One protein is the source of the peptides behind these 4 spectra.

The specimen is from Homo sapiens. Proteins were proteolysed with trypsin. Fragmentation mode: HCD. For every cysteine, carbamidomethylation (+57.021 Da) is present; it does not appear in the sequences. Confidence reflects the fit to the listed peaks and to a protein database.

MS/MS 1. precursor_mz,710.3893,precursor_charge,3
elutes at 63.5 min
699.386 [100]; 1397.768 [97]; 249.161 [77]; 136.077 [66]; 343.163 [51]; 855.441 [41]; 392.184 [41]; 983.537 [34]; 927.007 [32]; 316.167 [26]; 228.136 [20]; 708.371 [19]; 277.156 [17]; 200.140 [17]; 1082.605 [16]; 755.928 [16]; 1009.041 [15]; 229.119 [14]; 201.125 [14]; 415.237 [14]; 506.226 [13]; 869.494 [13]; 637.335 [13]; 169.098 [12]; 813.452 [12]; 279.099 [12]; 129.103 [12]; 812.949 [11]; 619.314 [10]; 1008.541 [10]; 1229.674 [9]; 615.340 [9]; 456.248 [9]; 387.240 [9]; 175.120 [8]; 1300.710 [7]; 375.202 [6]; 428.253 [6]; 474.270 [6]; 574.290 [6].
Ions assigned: 136.077 (imm. Y); 169.098 (int(PA)); 175.120 (y1); 200.140 (int(LN-CO)); 201.125 (int(DL-CO)); 228.136 (int(LN)); 229.119 (int(DL)); 249.161 (a2); 277.156 (b2); 279.099 (int(YD)); 316.167 (int(PAF)); 343.163 (int(DLN)); 375.202 (y3); 392.184 (b3); 415.237 (int(PAFV)); 456.248 (int(DLNI)); 474.270 (y4); 506.226 (int(YDLN)); 615.340 (y10(2+)); 619.314 (b5); 637.335 (y5); 699.386 (y12(2+)); 708.371 (y6); 755.928 (y13(2+)); 812.949 (y14(2+)); 813.452 (y14(2+) M+1); 855.441 (y7); 869.494 (y15(2+)); 927.007 (y16(2+)); 983.537 (y8); 1008.541 (y17(2+)); 1009.041 (y17(2+) M+1); 1082.605 (y9); 1229.674 (y10); 1300.710 (y11); 1397.768 (y12)
ID: IYDLNIPAFVKFAYVAER
Match confidence: almost certain

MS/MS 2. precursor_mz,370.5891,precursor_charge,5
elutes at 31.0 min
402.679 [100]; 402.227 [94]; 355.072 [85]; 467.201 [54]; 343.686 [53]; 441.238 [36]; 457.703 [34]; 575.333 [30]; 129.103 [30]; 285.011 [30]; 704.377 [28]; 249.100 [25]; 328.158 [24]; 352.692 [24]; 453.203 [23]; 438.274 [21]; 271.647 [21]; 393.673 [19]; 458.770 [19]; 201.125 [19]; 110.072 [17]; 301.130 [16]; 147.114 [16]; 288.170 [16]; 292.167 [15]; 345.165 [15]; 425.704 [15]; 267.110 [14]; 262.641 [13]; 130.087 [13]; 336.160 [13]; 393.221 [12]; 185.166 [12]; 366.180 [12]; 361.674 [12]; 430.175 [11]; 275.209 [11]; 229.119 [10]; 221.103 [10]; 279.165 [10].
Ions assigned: 110.072 (imm. H); 129.103 (y1-H2O); 130.087 (y1-NH3); 147.114 (y1); 201.125 (int(VE-CO)); 229.119 (int(VE)); 249.100 (int(EH-H2O)); 262.641 (b4-H2O(2+)); 267.110 (int(EH)); 271.647 (b4(2+)); 275.209 (y2); 288.170 (y4(2+)); 292.167 (int(YK)); 301.130 (int(HY)); 336.160 (b5-H2O(2+)); 343.686 (y5-H2O(2+)); 345.165 (b5(2+)); 352.692 (y5(2+)); 366.180 (int(VEH)); 393.221 (y6-H2O(2+)); 393.673 (b6-H2O(2+)); 402.227 (y6(2+)); 402.679 (b6(2+)); 430.175 (int(EHY)); 438.274 (y3); 441.238 (b3); 458.770 (y7(2+)); 467.201 (b7(2+)); 575.333 (y4); 704.377 (y5)
ID: RFHTM[Oxidation]DELVEHYKK
Match confidence: almost certain

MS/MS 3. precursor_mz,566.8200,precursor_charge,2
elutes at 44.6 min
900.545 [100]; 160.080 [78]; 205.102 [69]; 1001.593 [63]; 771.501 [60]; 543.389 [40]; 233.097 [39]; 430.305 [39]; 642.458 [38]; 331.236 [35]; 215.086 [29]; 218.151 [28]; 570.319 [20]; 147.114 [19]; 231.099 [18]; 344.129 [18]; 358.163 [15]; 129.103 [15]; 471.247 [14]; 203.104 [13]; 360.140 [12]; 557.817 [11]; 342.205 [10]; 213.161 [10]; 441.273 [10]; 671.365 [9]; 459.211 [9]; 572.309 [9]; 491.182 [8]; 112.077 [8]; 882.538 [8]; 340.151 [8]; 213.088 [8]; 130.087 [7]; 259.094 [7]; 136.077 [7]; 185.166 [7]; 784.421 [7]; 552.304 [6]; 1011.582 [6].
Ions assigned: 129.103 (y1-H2O); 130.087 (y1-NH3); 147.114 (y1); 185.166 (int(VI-CO)); 203.104 (int(TE-CO)); 205.102 (a2); 213.088 (int(TE-H2O)); 213.161 (int(VI)); 215.086 (b2-H2O); 218.151 (y2); 231.099 (int(TE)); 233.097 (b2); 259.094 (int(EE)); 331.236 (y3); 340.151 (int(EEV-H2O)); 342.205 (int(EVI)); 344.129 (b3-H2O); 358.163 (int(EEV)); 360.140 (int(TEE)); 430.305 (y4); 441.273 (int(EVIV)); 459.211 (int(TEEV)); 471.247 (int(EEVI)); 491.182 (b4); 543.389 (y5); 557.817 (precursor-H2O(2+)); 642.458 (y6); 771.501 (y7); 882.538 (y8-H2O); 900.545 (y8); 1001.593 (y9)
ID: MTEEVIVIAK
Match confidence: almost certain

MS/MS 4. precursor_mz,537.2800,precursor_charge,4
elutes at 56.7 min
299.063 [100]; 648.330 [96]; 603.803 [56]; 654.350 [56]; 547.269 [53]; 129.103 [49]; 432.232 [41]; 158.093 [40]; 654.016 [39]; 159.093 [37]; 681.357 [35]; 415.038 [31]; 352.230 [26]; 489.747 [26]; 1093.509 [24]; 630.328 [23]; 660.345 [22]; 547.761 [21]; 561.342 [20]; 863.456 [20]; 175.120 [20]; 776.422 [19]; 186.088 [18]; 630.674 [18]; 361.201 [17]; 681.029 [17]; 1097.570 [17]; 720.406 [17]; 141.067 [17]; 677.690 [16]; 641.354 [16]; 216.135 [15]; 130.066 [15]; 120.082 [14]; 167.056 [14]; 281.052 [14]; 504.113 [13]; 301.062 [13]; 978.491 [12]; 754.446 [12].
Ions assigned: 158.093 (y1-NH3); 159.093 (imm. W); 175.120 (y1); 216.135 (int(SK)); 361.201 (y2); 432.232 (y6(2+)); 489.747 (y7(2+)); 603.803 (y9(2+)); 648.330 (y4); 660.345 (y10(2+)); 776.422 (y5); 863.456 (y6); 978.491 (y7); 1093.509 (y8)
ID: KNERLWLLDDSKTWWR
Match confidence: highly likely

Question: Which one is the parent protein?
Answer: Cytoplasmic protein NCK2 (NCK2, O43639).

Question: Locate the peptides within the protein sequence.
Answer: MTEEVIVIAK (1-10), KNERLWLLDDSKTWWR (25-40), IYDLNIPAFVKFAYVAER (109-126), RFHTMDELVEHYKK (348-361).

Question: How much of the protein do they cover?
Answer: Residues covered: 58; residues in the protein: 380; coverage: 15%.